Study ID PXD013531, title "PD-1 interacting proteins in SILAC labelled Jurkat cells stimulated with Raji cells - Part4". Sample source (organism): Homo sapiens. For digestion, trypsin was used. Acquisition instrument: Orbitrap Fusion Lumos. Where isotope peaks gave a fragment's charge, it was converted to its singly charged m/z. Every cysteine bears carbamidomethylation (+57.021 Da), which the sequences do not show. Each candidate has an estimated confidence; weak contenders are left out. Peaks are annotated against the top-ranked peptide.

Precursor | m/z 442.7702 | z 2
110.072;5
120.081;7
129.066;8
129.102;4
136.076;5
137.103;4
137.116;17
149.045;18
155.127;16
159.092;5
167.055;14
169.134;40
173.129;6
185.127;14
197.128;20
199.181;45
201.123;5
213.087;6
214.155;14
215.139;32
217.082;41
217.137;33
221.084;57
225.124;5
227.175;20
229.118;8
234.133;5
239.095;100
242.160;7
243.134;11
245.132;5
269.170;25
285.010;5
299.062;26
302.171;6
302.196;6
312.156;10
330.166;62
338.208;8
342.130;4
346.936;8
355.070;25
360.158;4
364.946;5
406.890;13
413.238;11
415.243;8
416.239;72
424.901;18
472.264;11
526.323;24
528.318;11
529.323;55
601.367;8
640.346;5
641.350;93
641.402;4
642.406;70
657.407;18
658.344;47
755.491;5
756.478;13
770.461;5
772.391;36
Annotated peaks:
  120.08 F immonium
  137.12 y1-H2O+
  155.13 y1+
  215.14 a2+
  225.12 b2-H2O+
  243.13 b2+
  269.17 y2+
  338.21 b3-H2O+
  416.24 y3+
  529.32 y4+
  642.41 y5+
  755.49 y6+
First choice: ELLIFNK(+8.01), probability 99%
Calculated monoisotopic mass: 883.5259 Da | Matched intensity: 25% | Bonds covered: 6 of 6 | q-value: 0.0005 | Source protein: Poly [ADP-ribose] polymerase 1 (PARP1, P09874) | Residues: 263-269 | Protein's organism: Homo sapiens | Measured neutral mass: 883.526 Da | Order taken from the database: none